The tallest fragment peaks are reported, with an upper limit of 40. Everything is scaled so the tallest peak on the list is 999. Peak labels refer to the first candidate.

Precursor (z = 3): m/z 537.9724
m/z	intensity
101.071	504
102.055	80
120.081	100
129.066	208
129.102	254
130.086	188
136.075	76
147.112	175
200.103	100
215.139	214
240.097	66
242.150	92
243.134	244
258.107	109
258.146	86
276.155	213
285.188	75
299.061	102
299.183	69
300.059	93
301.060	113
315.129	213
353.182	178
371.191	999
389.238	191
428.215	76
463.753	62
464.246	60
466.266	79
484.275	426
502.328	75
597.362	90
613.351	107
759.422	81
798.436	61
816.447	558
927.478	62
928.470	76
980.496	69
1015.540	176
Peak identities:
b3: 371.191
y7: 816.447
imm Q: 101.071
b4: 484.275
y1-18: 129.102
b2: 243.134
a2: 215.139
internal QGE: 315.129
y2: 276.155
y3: 389.238
y1-17: 130.086
b3-18: 353.182
y9: 1015.540
y1: 147.112
internal EQ: 258.107
y5-17: 613.351
internal AQ: 200.103
internal QI: 242.150
b5: 597.362
y2-18: 258.146
y6: 759.422
imm E: 102.055
b4-18: 466.266
internal GEQL: 428.215
internal EQ-18: 240.097
y8-17: 927.478
y8-18^2: 463.753
y7-18: 798.436
y8-17^2: 464.246
Putative IDs: {"IEQIIAQGEQLIEK": "99%"}
Formula: C71H122N18O24
Precursor error: +4.6 ppm
Bond coverage: 9 of 13
Protein: Nesprin-1 (SYNE1, Q8NF91)
Protein's organism: Homo sapiens
Measured neutral mass: 1610.895 Da

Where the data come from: Sampled organism(s): Homo sapiens. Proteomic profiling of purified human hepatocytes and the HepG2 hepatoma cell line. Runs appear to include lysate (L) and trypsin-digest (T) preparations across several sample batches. The sample: method: Q Exactive, LC-MS/MS. Protease: trypsin. The spectra were recorded with HCD fragmentation.